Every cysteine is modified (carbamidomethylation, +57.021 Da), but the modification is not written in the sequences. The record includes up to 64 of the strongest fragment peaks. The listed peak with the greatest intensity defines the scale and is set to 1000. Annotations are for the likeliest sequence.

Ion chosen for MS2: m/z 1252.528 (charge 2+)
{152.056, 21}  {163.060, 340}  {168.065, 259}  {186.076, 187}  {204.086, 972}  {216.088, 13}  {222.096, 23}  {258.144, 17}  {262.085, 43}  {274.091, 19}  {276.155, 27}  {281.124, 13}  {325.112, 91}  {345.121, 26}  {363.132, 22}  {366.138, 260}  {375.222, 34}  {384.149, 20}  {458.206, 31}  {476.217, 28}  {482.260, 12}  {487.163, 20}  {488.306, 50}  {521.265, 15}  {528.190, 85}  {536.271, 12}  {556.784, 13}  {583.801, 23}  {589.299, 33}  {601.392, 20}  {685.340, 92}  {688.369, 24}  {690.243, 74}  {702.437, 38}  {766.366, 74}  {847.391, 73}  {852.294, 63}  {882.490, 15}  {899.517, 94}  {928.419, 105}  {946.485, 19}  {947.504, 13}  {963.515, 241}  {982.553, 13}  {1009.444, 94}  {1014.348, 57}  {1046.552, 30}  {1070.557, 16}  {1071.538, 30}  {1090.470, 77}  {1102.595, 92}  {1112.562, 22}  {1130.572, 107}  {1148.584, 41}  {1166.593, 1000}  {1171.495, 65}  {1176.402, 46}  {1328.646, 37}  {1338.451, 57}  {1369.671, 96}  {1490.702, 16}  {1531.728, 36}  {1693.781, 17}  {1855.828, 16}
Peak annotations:
ion	m/z
y2	276.155
y3	375.222
y4	488.306
y5	601.392
y6	702.437
b2	262.085
b3	363.132
b4	476.217
b5	589.299
b6	688.369
y2-H2O	258.144
b3-H2O	345.121
b4-H2O	458.206
HexNAc-2H2O oxonium	168.065
HexNAc-H2O oxonium	186.076
HexNAc oxonium	204.086
HexHexNAc oxonium	366.138
Y0^2	482.260
Hex2HexNAc oxonium	528.190
Y1^2	583.801
Y2^2	685.340
Y3^2	766.366
Y4^2	847.391
Y5^2	928.419
Y0	963.515
Y1	1166.593
Y2	1369.671
Y3	1531.728
Y4	1693.781
Y5	1855.828
Match: N[+1540.5285]M[+15.9949]TLLVEK, 0.90
Modifications: an N-glycan of composition HexNAc2Hex7 on N1 and oxidation on M2 | Formula: C99H170N12O59S | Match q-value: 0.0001 | Order not shown by the fragments: N1-M2, E7-K8

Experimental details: Enzyme used for proteolysis: trypsin. Fragmentation technique: HCD.